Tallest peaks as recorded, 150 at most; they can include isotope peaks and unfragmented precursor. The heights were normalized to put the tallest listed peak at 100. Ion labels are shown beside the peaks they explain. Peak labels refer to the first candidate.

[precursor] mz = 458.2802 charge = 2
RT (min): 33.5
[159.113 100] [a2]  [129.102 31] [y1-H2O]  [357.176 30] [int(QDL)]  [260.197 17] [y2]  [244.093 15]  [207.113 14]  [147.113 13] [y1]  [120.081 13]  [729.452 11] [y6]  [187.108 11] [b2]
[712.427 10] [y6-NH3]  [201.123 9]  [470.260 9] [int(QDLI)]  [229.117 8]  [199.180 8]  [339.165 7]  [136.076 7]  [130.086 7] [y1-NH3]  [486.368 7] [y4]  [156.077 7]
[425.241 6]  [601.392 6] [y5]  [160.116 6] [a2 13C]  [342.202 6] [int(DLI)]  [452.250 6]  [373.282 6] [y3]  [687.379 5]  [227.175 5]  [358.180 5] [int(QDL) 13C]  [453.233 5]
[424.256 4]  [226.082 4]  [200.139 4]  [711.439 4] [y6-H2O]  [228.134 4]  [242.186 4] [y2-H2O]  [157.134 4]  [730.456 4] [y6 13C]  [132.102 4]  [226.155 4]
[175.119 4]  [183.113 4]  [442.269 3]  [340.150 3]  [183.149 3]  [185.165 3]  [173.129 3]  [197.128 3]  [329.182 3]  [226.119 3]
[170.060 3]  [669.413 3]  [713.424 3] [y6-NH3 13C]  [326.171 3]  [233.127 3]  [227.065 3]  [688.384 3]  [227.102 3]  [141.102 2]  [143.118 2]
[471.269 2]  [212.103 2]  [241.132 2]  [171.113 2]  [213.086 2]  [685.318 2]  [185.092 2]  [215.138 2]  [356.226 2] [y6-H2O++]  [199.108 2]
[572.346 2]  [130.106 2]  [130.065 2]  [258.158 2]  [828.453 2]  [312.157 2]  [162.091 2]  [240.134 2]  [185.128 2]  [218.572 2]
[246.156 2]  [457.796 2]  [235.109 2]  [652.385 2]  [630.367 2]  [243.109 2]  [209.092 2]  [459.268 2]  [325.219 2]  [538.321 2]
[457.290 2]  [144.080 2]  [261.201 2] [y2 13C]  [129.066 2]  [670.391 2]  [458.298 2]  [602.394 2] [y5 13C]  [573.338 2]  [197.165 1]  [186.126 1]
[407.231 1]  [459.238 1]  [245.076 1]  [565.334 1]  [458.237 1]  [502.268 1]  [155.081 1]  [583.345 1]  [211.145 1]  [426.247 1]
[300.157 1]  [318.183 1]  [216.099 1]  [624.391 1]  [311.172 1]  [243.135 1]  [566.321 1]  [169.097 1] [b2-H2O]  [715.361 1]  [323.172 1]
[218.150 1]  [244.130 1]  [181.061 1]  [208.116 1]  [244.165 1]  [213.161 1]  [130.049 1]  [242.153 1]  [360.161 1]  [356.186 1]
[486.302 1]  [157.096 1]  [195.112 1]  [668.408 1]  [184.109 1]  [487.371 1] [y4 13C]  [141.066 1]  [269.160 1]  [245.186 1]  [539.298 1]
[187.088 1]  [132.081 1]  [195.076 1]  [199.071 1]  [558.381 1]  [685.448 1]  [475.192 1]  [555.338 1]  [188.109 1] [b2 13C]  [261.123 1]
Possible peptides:
1. SVQDLILK (confident, 99%)
Modified residues: none | Formula: C41H74N10O13 | Calculated mass: 914.5437 Da | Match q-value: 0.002 | Measured neutral mass: 914.546 Da | Cleavage: one end was not made by the enzyme

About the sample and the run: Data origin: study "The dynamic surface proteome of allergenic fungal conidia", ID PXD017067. The sample: organism: Alternaria alternata; material: resting conidia. Enzyme: trypsin. Spectra were acquired on Q Exactive.